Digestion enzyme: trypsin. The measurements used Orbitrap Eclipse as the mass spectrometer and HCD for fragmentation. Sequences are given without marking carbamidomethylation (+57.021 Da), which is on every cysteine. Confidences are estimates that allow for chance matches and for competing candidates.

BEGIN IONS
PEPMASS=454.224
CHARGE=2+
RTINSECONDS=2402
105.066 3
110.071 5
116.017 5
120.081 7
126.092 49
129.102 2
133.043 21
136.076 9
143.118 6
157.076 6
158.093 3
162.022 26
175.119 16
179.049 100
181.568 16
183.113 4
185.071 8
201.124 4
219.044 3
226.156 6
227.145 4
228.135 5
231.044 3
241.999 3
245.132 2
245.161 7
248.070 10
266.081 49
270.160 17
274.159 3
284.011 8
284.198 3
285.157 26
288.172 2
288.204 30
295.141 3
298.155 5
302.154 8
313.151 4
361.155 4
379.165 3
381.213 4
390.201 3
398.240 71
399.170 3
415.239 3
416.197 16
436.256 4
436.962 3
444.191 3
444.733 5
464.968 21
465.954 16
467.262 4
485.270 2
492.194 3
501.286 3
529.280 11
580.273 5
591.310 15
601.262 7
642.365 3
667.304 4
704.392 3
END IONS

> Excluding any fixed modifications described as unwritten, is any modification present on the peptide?
Yes. The peptide carries the following: acetylation on K3.

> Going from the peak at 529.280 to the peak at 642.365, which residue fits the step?
Subtraction gives 113.085, which matches the residue mass of leucine or isoleucine (L/I) (113.084).

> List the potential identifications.
INK[+42.0106]MLSC
Confidence: high

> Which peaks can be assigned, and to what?
immonium K(ac)-NH3 = 126.092, immonium C(cam) = 133.043, immonium K(ac) = 143.118, y(1) = 179.049, b(2) = 228.135, y(2)-H2O = 248.070, y(2) = 266.081, y(3)-H2O = 361.155, y(3) = 379.165, b(3)-NH3 = 381.213, b(3) = 398.240, int(K[+42.0106]ML) = 415.239, int(NK[+42.0106]M) = 416.197, y(4)-H2O = 492.194, a(4) = 501.286, b(4) = 529.280, b(5) = 642.365

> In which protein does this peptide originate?
Large ribosomal subunit protein uL16 (RPL10, P41805), residues 99 to 105.

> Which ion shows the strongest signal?
m/z 179.049 is y(1): the last residue (C), charge 1+.

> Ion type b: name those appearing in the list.
b2, b3, b4 and b5.

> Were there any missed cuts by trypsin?
Zero missed sites.